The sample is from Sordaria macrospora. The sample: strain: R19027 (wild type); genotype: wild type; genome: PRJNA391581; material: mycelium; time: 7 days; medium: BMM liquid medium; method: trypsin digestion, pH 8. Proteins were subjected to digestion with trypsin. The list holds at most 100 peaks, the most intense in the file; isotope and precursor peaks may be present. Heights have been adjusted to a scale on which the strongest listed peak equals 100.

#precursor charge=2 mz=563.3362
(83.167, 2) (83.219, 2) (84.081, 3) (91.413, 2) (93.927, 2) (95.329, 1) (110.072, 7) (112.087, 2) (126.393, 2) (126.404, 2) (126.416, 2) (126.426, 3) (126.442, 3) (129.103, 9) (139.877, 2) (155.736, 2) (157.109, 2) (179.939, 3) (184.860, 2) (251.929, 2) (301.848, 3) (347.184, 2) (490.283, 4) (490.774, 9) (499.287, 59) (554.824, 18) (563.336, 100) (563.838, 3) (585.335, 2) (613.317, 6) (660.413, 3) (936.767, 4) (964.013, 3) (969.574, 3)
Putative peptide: RATHFPLRK
Est. probability: 95%
Modifications: none | Molecular formula: C51H84N18O11 | Calculated monoisotopic mass: 1124.6567 Da | Error: +1.0 ppm | Explained intensity: 59% | Backbone bonds with an ion: 4 of 8 | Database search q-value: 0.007 | Source protein: 60S ribosomal protein L35 (SMACR_04365, A0A8S9A0P2) | Position in protein: 113-121
Annotation:
Imm-K-NH3 84.08
Imm-H 110.07
Imm-R-NH3 112.09
y_1-H2O 129.10
b_6-NH3++ 347.18
b_8++ 490.28
parent-NH3++ 554.82
parent++ 563.34
parent++ 13C 563.84
b_5 613.32
y_5 660.41
y_8 969.57